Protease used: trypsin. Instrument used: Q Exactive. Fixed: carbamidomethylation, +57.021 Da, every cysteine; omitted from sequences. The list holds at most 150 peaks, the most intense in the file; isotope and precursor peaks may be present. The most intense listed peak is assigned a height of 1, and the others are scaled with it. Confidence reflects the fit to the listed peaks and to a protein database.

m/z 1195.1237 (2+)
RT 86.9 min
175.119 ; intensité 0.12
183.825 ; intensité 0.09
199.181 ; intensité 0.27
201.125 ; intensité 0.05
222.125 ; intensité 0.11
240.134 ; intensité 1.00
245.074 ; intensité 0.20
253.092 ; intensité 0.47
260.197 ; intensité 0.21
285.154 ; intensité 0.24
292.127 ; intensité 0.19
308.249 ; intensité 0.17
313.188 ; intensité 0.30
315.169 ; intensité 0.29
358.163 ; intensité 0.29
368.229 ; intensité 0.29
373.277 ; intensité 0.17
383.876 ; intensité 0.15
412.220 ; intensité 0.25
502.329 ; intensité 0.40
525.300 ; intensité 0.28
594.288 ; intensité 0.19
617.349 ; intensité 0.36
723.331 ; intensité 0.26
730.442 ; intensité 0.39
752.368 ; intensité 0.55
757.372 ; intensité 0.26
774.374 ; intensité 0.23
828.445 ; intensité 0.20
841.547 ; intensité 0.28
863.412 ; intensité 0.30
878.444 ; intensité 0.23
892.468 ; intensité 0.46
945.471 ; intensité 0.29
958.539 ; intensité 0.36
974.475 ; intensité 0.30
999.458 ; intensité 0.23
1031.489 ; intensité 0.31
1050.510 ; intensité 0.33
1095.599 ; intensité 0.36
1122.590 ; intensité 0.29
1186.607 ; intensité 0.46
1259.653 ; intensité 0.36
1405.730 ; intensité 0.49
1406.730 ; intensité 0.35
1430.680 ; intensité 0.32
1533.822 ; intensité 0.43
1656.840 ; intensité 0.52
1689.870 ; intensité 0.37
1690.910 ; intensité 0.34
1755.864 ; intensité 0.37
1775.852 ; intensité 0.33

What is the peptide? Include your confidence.
EKGVSQAGVQFYHDLIDELIK - 99%

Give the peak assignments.
240.134: b2-H2O, 260.197: y2, 285.154: GVQ internal, 315.169: b3, 373.277: y3, 502.329: y4, 617.349: y5, 730.442: y6, 757.372: b8, 878.444: b16-NH3 2+, 958.539: y8, 1095.599: y9, 1186.607: p-NH3 2+, 1405.730: y11, 1406.730: y11 M+1, 1533.822: y12, 1689.870: y14, 1755.864: b16-NH3

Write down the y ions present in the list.
y2, y3, y4, y5, y6, y8, y9, y11, y12 and y14.

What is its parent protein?
Beta-glucosidase 23 (BGLU23, Q9SR37), residues 126 to 146; it is shared, with other genes numbering 1.

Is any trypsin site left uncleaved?
Missed cleavages: 1; C-terminal to K2.

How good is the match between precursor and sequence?
Error in ppm: +0.1 (calculated m/z 1195.1235).